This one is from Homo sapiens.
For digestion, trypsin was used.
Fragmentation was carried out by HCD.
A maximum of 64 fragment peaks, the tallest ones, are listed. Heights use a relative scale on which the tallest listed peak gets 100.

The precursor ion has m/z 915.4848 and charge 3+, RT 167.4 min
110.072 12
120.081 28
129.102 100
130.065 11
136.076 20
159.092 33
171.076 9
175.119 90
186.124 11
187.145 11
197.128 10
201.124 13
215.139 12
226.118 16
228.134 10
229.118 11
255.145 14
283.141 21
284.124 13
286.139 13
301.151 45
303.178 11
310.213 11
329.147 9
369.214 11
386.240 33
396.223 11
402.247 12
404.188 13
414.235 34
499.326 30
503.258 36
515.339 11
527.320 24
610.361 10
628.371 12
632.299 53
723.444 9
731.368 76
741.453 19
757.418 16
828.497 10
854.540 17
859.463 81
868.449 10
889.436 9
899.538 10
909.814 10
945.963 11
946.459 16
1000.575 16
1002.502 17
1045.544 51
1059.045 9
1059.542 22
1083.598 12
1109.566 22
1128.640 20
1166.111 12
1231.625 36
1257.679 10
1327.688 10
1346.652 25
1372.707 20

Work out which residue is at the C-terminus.
Arginine [R].

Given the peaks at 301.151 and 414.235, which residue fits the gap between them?
With a residue mass of 113.084, leucine or isoleucine (L/I) matches the gap of 113.084.

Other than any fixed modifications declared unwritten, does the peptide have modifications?
Nope.

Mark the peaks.
y1 175.119, y3 404.188, y4 503.258, y5 632.299, y6 731.368, y7 859.463, y8 1045.544, y9 1231.625, y10 1346.652, y15^2+ 945.963, y16^2+ 1002.502, y17^2+ 1059.045, y18^2+ 1109.566, y19^2+ 1166.111, b2 186.124, b3 301.151, b4 414.235, b5 527.320, b6 628.371, b7 741.453, b8 854.540, b14^2+ 757.418, b3-18 283.141, b3-17 284.124, b4-18 396.223, b6-18 610.361, b7-18 723.444, a4 386.240, a5 499.326, prec-17^3+ 909.814, LT-28 internal 187.145, LT-18 internal 197.128, DI-28 internal 201.124, LT internal 215.139, LN internal 228.134, DI internal 229.118, GDI internal 286.139, VND internal 329.147, immonium W 159.092, y15^2+ 13C 946.459, y17^2+ 13C 1059.542

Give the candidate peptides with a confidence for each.
KGDILTLLNSTNKDWWKVEVNDR (0.99)

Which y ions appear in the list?
y1, y3, y4, y5, y6, y7, y8, y9, y10, y15, y16, y17, y18 and y19.

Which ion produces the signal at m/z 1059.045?
The peak at m/z 1059.045 comes from y17^2+, that is, the last 17 residues (LLNSTNKDWWKVEVNDR), charge 2+.